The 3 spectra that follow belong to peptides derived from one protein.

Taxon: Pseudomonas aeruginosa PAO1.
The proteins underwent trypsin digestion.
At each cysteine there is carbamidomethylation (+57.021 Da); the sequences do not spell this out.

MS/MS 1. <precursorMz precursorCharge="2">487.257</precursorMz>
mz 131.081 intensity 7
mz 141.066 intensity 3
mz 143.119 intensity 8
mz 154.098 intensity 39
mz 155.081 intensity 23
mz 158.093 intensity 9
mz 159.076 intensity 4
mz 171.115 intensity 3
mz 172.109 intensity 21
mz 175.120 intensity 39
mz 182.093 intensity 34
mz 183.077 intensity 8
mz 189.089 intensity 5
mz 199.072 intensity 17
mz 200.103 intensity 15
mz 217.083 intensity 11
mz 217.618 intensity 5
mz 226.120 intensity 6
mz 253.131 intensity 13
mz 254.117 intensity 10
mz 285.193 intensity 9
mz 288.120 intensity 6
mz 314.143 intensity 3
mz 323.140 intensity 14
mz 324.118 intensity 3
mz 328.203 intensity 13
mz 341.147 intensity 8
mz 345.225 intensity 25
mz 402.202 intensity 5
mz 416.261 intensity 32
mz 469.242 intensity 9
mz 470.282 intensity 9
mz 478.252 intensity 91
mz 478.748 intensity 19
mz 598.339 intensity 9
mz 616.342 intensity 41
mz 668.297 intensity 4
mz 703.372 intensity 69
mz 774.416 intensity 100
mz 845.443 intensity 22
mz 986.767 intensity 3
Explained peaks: {"y(8)": 774.416, "precursor-H2O++": 478.252, "y(7)": 703.372, "y(6)": 616.342, "y(1)": 175.120, "b(2)-H2O": 182.093, "y(4)": 416.261, "y(3)": 345.225, "y(9)": 845.443, "a(2)": 172.109, "precursor-NH3++": 478.748, "internal SE-H2O": 199.072, "b(2)": 200.103, "b(3)-H2O": 253.131, "y(3)-NH3": 328.203, "internal SE": 217.083, "b(3)-NH3": 254.117, "y(6)-H2O": 598.339, "y(1)-NH3": 158.093, "b(4)-NH3": 341.147, "b(2)-NH3": 183.077, "internal GI-CO": 143.119, "internal AS-CO": 131.081, "internal ASE": 288.120, "internal SE-CO": 189.089, "b(8)-H2O": 668.297, "internal AS": 159.076, "internal AS-H2O": 141.066, "internal GI": 171.115}
Best candidate: QAASEAAGIR (very strong)

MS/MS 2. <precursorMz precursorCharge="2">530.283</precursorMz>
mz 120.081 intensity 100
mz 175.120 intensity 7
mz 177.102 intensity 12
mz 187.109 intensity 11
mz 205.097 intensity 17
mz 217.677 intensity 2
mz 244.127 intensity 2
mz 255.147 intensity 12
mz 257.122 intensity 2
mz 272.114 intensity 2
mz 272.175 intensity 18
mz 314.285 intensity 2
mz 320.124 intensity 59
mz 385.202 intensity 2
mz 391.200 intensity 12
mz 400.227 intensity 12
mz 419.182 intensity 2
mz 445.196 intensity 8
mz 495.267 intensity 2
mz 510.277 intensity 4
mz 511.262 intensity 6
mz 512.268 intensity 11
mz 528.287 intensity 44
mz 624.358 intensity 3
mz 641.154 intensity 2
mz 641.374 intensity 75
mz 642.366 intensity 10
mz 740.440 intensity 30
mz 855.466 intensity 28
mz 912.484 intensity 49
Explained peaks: {"F immonium": 120.081, "y(5)": 641.374, "b(3)": 320.124, "y(8)": 912.484, "y(4)": 528.287, "y(6)": 740.440, "y(7)": 855.466, "y(2)": 272.175, "b(2)": 205.097, "y(3)": 400.227, "y(2)-NH3": 255.147, "a(2)": 177.102, "y(1)": 175.120, "y(4)-NH3": 511.262, "y(4)-H2O": 510.277, "internal QQ": 257.122}
Best candidate: FGDVLQQPR (very strong)

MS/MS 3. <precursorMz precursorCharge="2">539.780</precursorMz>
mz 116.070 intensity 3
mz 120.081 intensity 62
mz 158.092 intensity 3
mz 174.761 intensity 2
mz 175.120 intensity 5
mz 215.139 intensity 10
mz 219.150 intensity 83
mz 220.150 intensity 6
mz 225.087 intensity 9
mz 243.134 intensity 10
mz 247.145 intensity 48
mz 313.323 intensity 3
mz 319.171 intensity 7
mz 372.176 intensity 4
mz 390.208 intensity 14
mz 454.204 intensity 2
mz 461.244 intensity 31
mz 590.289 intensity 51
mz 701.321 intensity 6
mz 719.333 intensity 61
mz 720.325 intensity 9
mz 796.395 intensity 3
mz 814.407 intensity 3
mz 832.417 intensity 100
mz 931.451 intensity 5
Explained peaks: {"y(8)": 832.417, "a(2)": 219.150, "F immonium": 120.081, "y(7)": 719.333, "y(6)": 590.289, "b(2)": 247.145, "y(5)": 461.244, "y(4)": 390.208, "internal IE": 243.134, "internal IE-CO": 215.139, "y(3)": 319.171, "y(7)-H2O": 701.321, "y(1)": 175.120, "internal IEE": 372.176, "y(8)-H2O": 814.407, "y(1)-NH3": 158.092}
Best candidate: FVIEEAASGR (very strong)

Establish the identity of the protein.
Neutral ceramidase (PA0845, Q9I596).

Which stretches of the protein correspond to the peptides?
FVIEEAASGR (69-78), QAASEAAGIR (449-458), FGDVLQQPR (547-555).

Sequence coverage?
29 of 670 residues, which is 4%.